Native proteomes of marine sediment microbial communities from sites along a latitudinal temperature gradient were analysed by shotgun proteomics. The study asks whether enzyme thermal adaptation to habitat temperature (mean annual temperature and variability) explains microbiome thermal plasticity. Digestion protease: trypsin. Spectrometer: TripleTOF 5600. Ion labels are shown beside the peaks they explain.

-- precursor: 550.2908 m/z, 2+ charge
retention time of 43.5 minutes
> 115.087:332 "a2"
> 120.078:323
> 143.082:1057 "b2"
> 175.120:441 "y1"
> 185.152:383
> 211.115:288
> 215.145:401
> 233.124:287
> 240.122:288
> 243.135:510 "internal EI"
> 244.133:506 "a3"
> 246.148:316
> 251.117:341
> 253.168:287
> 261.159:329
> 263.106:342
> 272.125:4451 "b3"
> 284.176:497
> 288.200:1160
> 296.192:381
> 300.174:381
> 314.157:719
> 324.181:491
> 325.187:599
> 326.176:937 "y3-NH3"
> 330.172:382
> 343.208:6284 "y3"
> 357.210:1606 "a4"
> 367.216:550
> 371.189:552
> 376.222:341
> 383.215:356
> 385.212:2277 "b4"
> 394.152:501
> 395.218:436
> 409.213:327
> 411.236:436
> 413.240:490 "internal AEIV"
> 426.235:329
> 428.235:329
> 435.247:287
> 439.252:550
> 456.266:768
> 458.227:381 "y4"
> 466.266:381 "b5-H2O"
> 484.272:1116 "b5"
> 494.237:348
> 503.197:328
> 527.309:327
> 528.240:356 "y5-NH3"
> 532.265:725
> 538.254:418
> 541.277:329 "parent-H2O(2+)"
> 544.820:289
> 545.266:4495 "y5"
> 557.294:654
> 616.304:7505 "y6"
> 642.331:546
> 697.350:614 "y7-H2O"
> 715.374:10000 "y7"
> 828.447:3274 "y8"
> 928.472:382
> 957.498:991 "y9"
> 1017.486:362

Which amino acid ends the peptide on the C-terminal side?
It is arginine (R).

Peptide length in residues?
Length: 11 residues.

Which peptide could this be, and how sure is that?
AAEIVASDPAR (prob. 99%)

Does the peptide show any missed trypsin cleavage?
No missed cleavages.

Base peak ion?
The peak at m/z 715.374 is y7: the last 7 residues (VASDPAR), charge 1+.